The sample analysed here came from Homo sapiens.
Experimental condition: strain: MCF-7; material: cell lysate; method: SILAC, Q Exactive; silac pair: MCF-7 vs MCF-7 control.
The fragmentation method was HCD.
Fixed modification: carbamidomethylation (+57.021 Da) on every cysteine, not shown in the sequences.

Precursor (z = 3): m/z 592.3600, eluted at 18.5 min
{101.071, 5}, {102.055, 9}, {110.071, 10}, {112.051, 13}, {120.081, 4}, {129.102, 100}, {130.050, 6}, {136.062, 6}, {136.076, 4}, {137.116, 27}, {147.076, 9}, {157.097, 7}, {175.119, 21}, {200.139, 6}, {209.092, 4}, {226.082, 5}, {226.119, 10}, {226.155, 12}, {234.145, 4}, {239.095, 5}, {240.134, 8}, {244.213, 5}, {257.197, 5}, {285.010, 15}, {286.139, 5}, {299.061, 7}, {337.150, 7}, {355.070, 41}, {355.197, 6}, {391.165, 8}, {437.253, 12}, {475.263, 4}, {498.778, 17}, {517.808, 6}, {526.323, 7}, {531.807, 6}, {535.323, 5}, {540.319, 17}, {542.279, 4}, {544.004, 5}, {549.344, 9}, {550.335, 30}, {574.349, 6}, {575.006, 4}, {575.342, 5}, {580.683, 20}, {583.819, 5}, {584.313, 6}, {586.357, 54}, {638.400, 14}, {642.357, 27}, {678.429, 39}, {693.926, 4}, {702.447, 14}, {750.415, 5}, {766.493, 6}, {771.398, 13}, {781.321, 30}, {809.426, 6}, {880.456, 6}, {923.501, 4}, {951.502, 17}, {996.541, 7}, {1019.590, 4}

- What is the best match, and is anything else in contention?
  - ENKKKKNNIKLYVR - 99%

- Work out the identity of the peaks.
  a1 102.06, Imm-Y 136.08, y1 175.12, b2-H2O 226.08, y3 437.25, b9-H2O 2+ 540.32, y13 3+ 549.34, y4 550.34, y9 2+ 574.35, parent-H2O 3+ 586.36, y10 2+ 638.40, y5 678.43, y11-NH3 2+ 693.93, y11 2+ 702.45, y12 2+ 766.49, y8 1019.59